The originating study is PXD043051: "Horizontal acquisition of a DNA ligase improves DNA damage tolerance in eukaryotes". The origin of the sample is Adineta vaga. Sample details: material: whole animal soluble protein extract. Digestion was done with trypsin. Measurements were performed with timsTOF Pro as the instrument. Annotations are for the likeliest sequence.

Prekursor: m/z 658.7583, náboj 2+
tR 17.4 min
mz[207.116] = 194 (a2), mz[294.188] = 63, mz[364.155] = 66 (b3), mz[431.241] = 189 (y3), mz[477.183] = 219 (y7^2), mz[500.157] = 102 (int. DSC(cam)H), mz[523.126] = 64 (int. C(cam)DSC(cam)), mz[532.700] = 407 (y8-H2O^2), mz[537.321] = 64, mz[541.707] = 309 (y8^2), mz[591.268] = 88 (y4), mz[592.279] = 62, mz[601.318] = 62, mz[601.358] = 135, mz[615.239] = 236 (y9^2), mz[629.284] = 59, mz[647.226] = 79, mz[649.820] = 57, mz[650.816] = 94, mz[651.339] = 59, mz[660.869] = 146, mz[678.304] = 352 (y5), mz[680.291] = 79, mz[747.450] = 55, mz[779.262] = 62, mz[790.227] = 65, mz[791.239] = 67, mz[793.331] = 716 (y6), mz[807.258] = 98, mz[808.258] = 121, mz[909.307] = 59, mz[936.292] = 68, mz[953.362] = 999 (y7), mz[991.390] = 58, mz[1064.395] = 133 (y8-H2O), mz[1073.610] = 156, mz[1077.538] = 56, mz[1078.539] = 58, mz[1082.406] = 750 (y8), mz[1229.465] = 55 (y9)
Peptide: SFEC(cam)DSC(cam)HFK
Match confidence: 99%
Precursor neutral mass: 1315.502 Da